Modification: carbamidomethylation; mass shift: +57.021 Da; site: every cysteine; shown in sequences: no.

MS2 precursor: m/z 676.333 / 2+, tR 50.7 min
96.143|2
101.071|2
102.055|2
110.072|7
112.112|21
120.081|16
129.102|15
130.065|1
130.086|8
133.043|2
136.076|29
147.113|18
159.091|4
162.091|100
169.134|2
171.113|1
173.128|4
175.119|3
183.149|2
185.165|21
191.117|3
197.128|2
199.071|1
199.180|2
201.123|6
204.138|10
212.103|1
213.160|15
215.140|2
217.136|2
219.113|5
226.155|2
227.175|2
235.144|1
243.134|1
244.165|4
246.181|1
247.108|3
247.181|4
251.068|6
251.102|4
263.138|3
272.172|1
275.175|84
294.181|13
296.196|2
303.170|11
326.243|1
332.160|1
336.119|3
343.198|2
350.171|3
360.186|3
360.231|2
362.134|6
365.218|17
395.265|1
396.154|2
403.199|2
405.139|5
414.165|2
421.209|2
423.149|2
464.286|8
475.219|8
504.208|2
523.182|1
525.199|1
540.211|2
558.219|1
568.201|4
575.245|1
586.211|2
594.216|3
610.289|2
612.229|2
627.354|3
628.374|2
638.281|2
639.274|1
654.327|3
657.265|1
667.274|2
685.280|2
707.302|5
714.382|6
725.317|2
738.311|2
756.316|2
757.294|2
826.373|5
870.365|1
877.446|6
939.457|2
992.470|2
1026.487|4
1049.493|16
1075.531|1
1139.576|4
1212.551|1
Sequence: [Delta:H(2)C(2)]-IYGDYSYVAFK
How sure: 0.90
Calculated monoisotopic mass: 1350.6496 Da
Share of listed intensity explained: 53%
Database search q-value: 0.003
Observed mass: 1350.651 Da
Residues whose order the peaks leave open: none
Labelled peaks: 275.175 a2, 136.076 imm Y, 112.112 a1, 147.113 y1, 365.218 y3, 120.081 imm F, 1049.493 y9, 129.102 y1-18, 294.181 y2, 303.170 b2, 475.219 b4, 130.086 y1-17, 464.286 y4, 877.446 y7, 714.382 y6, 219.113 internal AF, 707.302 b6-18, 251.102 internal YS, 350.171 internal SYV, 627.354 y5, 263.138 internal YV, 336.119 internal YGD, 191.117 internal AF-28, 423.149 internal GDYS, 638.281 b5, 992.470 y8, 421.209 internal SYVA, 396.154 internal YSY-18, 610.289 a5, 725.317 b6, 414.165 internal YSY, 332.160 internal SYV-18, 235.144 internal YV-28, 1212.551 y10, 870.365 b7-18, 171.113 internal VA

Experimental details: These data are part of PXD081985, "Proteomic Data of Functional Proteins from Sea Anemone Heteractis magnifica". The sample: organism: Heteractis magnifica; material: tentacle tissue. Protein cleavage by trypsin. Acquisition: HCD on Q Exactive.